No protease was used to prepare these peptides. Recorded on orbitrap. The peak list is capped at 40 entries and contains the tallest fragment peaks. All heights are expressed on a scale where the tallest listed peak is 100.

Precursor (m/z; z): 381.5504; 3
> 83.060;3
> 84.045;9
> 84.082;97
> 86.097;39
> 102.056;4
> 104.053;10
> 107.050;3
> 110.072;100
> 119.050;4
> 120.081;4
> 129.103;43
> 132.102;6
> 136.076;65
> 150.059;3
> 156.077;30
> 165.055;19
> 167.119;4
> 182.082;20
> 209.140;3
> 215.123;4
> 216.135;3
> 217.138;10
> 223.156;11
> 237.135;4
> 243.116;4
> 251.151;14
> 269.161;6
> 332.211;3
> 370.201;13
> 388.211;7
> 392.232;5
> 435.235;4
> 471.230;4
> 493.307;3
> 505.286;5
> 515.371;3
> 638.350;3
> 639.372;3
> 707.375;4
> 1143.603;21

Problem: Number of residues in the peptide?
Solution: Residue count: 9.

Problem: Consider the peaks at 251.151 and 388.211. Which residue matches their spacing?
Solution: A difference of 137.060 is observed; it matches histidine (H), residue mass 137.059.

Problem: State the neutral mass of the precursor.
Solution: M = (m/z − 1.00728) × 3 = 1141.629 Da.

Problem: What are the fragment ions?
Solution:
m/z 156.077: y1
m/z 269.161: y2
m/z 505.286: y4
m/z 251.151: b2
m/z 388.211: b3
m/z 638.350: b5
m/z 370.201: b3-H2O
m/z 223.156: a2
m/z 86.097: L/I immonium
m/z 110.072: H immonium

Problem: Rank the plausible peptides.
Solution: HLHIHHVIH
Est. probability: 99%